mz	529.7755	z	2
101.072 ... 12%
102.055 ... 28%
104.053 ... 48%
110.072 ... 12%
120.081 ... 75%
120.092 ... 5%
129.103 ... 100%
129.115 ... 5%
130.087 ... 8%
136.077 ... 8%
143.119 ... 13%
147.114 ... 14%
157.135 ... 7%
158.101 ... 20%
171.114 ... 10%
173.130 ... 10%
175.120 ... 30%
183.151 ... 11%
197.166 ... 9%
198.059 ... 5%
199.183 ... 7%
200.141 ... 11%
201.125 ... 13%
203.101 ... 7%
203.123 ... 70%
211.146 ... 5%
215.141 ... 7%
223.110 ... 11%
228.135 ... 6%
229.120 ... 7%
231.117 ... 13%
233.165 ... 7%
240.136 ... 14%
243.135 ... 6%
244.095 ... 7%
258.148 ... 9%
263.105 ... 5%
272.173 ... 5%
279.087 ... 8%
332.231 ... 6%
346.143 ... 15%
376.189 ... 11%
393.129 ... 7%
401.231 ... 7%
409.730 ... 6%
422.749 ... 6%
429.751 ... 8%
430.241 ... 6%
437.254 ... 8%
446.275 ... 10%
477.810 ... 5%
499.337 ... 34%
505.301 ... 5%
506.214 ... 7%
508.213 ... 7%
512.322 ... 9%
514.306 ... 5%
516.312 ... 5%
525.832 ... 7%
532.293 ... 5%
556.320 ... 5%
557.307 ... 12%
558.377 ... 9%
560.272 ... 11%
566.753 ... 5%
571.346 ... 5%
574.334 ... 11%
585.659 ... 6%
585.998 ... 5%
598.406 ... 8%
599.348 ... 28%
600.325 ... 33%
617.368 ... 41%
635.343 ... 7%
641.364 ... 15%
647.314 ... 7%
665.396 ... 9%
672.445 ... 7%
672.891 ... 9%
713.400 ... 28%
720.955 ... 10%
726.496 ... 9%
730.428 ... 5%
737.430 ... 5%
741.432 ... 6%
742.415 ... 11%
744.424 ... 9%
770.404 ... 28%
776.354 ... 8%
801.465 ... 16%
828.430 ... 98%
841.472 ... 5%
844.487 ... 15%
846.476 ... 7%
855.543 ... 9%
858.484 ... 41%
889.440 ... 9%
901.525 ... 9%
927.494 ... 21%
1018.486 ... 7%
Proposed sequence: MVDIYYVR (confidence 99%)
Modified residues: none; Molecular formula: C49H75N11O13S; Calculated monoisotopic mass: 1057.5267 Da; Explained intensity: 27%; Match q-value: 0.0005; Protein's organism: Acididesulfobacillus acetoxydans
Annotated peaks:
104.053  immonium M
129.115  immonium R
136.077  immonium Y
175.120  y1
203.123  a2
231.117  b2
346.143  b3
437.254  y3
600.325  y4
713.400  y5
828.430  y6
927.494  y7
Apparently also in the isolation window: KIIFDIGGGIQNGKK (3+), giving y1 147.114, y3 332.231, y4 446.275, y5 574.334, b5 617.368, y8 801.465, y9 858.484, b9 901.525

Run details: Sample from Acididesulfobacillus acetoxydans. Sample details: strain: DSM 29876; material: cells; medium: anoxic basal medium with glycerol and yeast extract; time: mid-exponential phase; treatment: sulfate as electron acceptor (20 mM sulfate). Digestion enzyme: trypsin. Note that the data were acquired on Orbitrap Exploris 480 with HCD fragmentation.